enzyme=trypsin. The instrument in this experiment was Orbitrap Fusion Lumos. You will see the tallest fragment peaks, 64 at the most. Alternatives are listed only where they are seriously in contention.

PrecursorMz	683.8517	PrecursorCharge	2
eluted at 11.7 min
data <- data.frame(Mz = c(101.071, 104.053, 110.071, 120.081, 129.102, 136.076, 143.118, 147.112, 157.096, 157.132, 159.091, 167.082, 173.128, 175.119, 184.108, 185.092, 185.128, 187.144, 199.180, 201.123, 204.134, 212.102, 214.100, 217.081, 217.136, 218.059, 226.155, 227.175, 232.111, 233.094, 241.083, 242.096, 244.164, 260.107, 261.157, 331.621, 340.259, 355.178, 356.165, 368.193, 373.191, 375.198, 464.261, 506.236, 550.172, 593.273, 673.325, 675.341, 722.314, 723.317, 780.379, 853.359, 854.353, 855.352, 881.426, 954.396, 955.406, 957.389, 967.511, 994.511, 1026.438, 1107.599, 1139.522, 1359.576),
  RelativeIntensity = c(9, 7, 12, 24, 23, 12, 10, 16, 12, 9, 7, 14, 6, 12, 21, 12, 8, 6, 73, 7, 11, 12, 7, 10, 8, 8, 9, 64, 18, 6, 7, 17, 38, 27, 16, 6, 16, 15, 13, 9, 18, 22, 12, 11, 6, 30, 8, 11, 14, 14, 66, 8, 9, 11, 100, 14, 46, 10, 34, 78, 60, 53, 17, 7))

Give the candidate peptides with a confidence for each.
{"QMILTGC(cam)VAFAR": "near certain, 99%"}

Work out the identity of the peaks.
175.119 → y1
464.261 → y4
780.379 → y7
881.426 → y8
994.511 → y9
1107.599 → y10
260.107 → b2
373.191 → b3
242.096 → b2-H2O
355.178 → b3-H2O
356.165 → b3-NH3
101.071 → a1
232.111 → a2
675.341 → precursor-NH3++
104.053 → M immonium
120.081 → F immonium

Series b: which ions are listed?
b2 and b3.

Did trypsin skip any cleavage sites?
Count: 0.

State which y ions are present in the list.
y1, y4, y7, y8, y9 and y10.